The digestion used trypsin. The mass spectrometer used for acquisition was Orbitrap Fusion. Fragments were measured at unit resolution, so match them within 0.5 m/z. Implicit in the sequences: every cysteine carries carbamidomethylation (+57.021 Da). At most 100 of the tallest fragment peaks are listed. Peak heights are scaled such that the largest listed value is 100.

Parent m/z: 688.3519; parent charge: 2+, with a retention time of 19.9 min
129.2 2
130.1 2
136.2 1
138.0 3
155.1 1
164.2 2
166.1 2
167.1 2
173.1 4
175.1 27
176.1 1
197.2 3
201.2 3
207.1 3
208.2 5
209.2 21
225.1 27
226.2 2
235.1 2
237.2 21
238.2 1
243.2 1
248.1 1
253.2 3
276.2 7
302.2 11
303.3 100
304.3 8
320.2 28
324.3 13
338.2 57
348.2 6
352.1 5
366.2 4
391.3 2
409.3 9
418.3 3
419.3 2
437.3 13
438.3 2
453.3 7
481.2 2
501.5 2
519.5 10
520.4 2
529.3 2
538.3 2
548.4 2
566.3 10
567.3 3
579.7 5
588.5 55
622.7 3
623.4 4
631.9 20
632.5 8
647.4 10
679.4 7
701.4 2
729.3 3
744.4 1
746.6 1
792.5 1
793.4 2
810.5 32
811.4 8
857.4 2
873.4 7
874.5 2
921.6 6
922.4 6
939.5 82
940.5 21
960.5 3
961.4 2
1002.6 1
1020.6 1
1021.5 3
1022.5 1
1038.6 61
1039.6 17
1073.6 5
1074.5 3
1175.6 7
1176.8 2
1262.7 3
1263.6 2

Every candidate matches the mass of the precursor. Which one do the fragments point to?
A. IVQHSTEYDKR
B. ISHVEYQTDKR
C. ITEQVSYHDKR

B, that is, ISHVEYQTDKR.

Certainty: 99%
What each peak is:
175.1,y1
303.3,y2
418.3,y3
647.4,y5
324.3,y5^2
810.5,y6
939.5,y7
1038.6,y8
1175.6,y9
588.5,y9^2
1262.7,y10
631.9,y10^2
201.2,b2
338.2,b3
437.3,b4
566.3,b5
729.3,b6
1073.6,b9
921.6,y7-18
922.4,y7-17
1021.5,y8-17
320.2,b3-18
548.4,b5-18
173.1,a2
409.3,a4
679.4,prec-18^2
136.2,immonium Y
438.3,b4 M+1
567.3,b5 M+1
811.4,y6 M+1
1022.5,y8-17 M+1
1039.6,y8 M+1
1074.5,b9 M+1
1176.8,y9 M+1
1263.6,y10 M+1